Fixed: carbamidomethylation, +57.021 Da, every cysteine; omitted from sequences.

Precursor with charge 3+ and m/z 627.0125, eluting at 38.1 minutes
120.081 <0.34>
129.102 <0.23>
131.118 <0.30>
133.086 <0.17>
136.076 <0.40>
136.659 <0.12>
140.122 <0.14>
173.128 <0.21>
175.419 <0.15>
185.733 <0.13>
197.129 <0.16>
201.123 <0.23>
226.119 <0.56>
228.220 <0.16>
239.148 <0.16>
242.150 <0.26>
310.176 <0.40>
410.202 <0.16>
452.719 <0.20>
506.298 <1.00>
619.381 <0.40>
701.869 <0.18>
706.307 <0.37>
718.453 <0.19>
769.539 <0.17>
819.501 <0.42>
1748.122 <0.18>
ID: LQPQTTYDITVLPVYK
Match probability: 0.90
Lower-ranked matches: -
Modifications: none
Theoretical neutral mass: 1878.0139 Da
Backbone bonds with an ion: 6 of 15
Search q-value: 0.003
Order taken from the database: L1-Q2, P3-I9, P13-V14, Y15-K16
Fragment ions:
120.081 <0.34> (n/a)
129.102 <0.23> (y1-H2O)
131.118 <0.30> (n/a)
133.086 <0.17> (n/a)
136.076 <0.40> (immonium Y)
136.659 <0.12> (n/a)
140.122 <0.14> (n/a)
173.128 <0.21> (int(TV-CO))
175.419 <0.15> (n/a)
185.733 <0.13> (n/a)
197.129 <0.16> (int(PV))
201.123 <0.23> (int(TV))
226.119 <0.56> (int(QP))
228.220 <0.16> (n/a)
239.148 <0.16> (n/a)
242.150 <0.26> (b2)
310.176 <0.40> (y2)
410.202 <0.16> (n/a)
452.719 <0.20> (n/a)
506.298 <1.00> (y4)
619.381 <0.40> (y5)
701.869 <0.18> (n/a)
706.307 <0.37> (int(PQTTYD))
718.453 <0.19> (y6)
769.539 <0.17> (n/a)
819.501 <0.42> (y7)
1748.122 <0.18> (n/a)

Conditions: Enzyme used for proteolysis: trypsin. Acquisition was done on Q Exactive.